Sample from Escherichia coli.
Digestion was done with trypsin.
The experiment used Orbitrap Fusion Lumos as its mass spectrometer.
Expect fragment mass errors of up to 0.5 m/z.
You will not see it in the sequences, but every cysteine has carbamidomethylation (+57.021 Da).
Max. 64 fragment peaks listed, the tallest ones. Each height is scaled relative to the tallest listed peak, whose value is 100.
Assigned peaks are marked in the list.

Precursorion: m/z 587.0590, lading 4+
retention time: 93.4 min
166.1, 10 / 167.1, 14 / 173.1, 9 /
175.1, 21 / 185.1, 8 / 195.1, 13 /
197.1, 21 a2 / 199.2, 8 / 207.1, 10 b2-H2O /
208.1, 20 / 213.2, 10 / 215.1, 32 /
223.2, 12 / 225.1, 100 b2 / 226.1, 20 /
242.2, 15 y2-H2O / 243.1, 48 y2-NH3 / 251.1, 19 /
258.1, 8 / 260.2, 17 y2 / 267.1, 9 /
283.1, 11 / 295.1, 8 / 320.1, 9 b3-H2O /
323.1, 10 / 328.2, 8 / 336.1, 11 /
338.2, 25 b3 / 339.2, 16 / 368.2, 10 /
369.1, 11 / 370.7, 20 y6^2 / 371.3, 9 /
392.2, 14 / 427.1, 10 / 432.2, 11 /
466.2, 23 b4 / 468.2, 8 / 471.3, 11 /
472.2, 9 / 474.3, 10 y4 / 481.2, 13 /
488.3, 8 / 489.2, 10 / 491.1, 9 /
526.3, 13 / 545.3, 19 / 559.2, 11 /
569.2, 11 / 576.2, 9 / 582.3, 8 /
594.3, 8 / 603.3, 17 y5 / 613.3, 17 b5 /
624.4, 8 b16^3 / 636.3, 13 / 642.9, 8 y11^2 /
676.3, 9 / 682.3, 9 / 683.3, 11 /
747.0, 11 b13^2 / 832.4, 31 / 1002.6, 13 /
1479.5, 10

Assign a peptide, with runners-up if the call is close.
SHIQFYDGIKTSDIHETIIK (0.99)